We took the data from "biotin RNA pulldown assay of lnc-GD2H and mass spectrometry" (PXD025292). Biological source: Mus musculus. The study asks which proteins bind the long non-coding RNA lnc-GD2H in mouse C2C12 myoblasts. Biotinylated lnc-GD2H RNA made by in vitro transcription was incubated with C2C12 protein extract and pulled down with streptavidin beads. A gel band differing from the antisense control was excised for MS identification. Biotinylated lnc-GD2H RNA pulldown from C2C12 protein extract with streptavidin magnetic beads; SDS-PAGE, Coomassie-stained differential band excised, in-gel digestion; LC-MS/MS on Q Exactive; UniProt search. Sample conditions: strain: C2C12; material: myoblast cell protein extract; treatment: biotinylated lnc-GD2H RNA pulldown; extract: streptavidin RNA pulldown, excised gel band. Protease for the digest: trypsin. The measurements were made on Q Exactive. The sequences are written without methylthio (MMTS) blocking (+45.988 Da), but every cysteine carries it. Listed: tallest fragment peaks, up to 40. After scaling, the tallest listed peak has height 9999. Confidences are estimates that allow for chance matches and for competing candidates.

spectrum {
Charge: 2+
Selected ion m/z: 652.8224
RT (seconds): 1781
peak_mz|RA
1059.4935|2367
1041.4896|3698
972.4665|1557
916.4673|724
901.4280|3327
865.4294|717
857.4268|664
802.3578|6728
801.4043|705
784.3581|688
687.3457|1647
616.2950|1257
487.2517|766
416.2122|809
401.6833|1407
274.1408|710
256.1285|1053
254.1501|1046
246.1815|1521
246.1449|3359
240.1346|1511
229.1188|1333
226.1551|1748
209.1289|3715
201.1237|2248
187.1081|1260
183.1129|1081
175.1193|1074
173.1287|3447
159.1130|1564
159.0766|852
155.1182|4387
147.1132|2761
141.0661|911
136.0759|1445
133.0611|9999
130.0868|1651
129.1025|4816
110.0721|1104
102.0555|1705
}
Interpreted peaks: imm(E) at 102.0555; y1 at 133.0611; int AS-H2O at 141.0661; int AS at 159.0766; int SL-CO at 173.1287; b2-NH3 at 183.1129; int SL at 201.1237; y2-NH3 at 229.1188; y2 at 246.1449; b8(2+) at 401.6833; b4 at 416.2122; b5 at 487.2517; b6 at 616.2950; b8 at 802.3578; b9 at 901.4280; b10 at 972.4665; b11-H2O at 1041.4896; b11 at 1059.4935
Leading candidate: KATDAEADVASLN (99%)
Modified residues: none | Calculated monoisotopic mass: 1303.6256 Da | Mass error: +3.6 ppm | Intensity explained: 56% | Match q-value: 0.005 | Measured neutral mass: 1303.630 Da | Cleavage: one end was not made by the enzyme | Order not fixed by the main ion series: K1-D4, A7-D8